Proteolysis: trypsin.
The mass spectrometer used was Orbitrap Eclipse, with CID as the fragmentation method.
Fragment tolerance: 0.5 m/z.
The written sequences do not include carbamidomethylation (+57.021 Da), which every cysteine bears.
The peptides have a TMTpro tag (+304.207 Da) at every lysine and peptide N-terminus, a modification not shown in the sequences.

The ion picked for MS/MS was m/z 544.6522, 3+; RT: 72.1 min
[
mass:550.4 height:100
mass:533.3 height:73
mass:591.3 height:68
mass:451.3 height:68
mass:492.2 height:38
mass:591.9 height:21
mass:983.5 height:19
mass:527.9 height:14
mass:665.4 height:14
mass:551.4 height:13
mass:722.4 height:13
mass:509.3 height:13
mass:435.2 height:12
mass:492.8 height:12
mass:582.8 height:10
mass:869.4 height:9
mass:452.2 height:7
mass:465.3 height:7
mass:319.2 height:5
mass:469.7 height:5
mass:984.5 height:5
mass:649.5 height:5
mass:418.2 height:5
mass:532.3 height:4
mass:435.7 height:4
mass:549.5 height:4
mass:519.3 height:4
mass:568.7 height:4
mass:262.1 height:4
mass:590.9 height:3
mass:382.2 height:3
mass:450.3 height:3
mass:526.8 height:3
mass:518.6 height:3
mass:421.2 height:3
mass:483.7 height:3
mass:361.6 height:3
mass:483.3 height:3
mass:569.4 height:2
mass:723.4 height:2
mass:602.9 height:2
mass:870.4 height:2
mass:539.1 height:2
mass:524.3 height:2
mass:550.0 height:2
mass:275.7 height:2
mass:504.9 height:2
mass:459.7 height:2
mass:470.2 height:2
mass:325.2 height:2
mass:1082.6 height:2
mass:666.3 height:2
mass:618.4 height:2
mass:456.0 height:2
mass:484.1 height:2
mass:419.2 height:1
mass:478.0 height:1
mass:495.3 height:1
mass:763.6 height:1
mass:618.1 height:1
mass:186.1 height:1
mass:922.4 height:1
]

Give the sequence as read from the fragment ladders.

The precursor ion at m/z 544.6522 carries charge 3+, so its neutral mass is 1630.935 Da.

y fragments, read from the C-terminus, starting with one water and one proton (19.018):
y1 451.3: +432.3 = K(+304.21)
y2 550.4: +99.1 = V
y3 649.5: +99.1 = V
The last y ion falls 982.4 short of MH+, which corresponds to a gap (residues unknown)

In the b series, reading runs from the N-terminus and begins at a proton (1.007):
b1 465.3: +464.3 = C(+57.02) with the terminal +304.21
b3 665.4: +200.1 = possibly A + E, or L/I + S, or T + V
b4 722.4: +57.0 = G
b5 869.4: +147.0 = F
b6 983.5: +114.1 = N
b7 1082.6: +99.1 = V
Interval from the last b ion to the full peptide (MH+ less H2O): 531.3 = possibly K(+304.21) + V

The steps fix C<200.1>GFNVVK, where a mass stands for residues that they leave open.

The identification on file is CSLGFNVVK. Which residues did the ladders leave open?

- SL: calculated 200.116, observed 200.1
Total: 1630.936 Da calculated, 1630.935 Da from the precursor.

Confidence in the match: 0.99
Ion assignments: 550.4 y2, 591.3 b8(2+), 451.3 y1, 492.2 b6(2+), 983.5 b6, 665.4 b3, 551.4 y2 M+1, 722.4 b4, 435.2 b5(2+), 869.4 b5, 452.2 y1 M+1, 465.3 b1, 984.5 b6 M+1, 649.5 y3, 382.2 y4(2+), 483.3 b6-H2O(2+), 723.4 b4 M+1, 870.4 b5 M+1, 1082.6 b7, 666.3 b3 M+1